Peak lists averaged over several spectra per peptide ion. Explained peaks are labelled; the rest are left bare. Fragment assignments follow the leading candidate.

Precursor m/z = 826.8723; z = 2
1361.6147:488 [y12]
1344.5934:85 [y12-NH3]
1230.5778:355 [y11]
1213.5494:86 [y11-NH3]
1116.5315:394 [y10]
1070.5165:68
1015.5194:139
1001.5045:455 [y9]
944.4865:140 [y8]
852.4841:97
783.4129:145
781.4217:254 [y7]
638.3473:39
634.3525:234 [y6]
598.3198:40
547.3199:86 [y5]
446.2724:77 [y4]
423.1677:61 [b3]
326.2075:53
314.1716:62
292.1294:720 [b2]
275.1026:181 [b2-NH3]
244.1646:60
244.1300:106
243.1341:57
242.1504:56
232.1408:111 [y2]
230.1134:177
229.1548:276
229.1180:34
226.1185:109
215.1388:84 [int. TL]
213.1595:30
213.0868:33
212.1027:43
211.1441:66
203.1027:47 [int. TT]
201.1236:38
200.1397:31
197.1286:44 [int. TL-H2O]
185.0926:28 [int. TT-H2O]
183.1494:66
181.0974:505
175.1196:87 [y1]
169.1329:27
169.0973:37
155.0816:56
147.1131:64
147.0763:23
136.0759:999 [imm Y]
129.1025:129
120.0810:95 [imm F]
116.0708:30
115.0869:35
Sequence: YQMNN(deam)GYFSTTLGR 99%
Modified residues: deamidation on N5; Elemental formula: C72H105N19O24S; Calculated monoisotopic mass: 1651.7301 Da; Explained intensity: 65%; Bonds covered: 11 of 13; Residues whose order the peaks leave open: Y1-Q2, T11-L12

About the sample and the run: The biological source of the sample is Escherichia coli. The data were collected using HCD fragmentation.